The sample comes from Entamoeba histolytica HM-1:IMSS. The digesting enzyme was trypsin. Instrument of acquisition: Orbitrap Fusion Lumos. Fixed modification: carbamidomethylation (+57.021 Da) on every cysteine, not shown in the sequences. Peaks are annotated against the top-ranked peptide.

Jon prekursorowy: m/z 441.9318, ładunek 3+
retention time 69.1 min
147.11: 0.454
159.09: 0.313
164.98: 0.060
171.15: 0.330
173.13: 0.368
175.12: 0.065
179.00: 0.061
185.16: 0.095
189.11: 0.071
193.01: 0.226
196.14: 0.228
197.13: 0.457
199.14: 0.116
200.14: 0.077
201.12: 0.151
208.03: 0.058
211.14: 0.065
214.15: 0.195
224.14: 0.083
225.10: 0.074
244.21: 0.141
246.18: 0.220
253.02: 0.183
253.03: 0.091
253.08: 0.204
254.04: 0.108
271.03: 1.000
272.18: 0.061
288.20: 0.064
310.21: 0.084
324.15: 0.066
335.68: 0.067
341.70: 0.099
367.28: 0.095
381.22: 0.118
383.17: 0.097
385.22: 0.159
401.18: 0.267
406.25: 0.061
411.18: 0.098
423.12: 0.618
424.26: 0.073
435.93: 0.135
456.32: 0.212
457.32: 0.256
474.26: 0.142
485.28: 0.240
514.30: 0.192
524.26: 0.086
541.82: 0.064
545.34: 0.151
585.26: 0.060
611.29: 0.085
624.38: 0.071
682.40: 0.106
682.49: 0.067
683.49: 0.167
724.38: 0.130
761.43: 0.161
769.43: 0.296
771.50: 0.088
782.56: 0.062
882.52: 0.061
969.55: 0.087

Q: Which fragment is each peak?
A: 147.11 [y1], 246.18 [y2], 545.34 [y4], 682.40 [y5], 341.70 [y5 2+], 769.43 [y6], 385.22 [y6 2+], 882.52 [y7], 969.55 [y8], 485.28 [y8 2+], 541.82 [y9 2+], 224.14 [b2-H2O], 424.26 [b4-H2O], 624.38 [b6-H2O], 761.43 [b7-H2O], 381.22 [b7-H2O 2+], 474.26 [b8-H2O 2+], 214.15 [a2], 435.93 [p-H2O 3+], 411.18 [SHW internal], 524.26 [LSHW internal], 159.09 [W immonium]

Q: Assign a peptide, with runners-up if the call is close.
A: QILSLSHWIVK - 0.99

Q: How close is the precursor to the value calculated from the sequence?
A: The mass error is +1.9 ppm, as the calculated m/z is 441.9310.

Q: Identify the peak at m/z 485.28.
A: m/z 485.28 is labelled y8 2+, which refers to the last 8 residues (SLSHWIVK), charge 2+.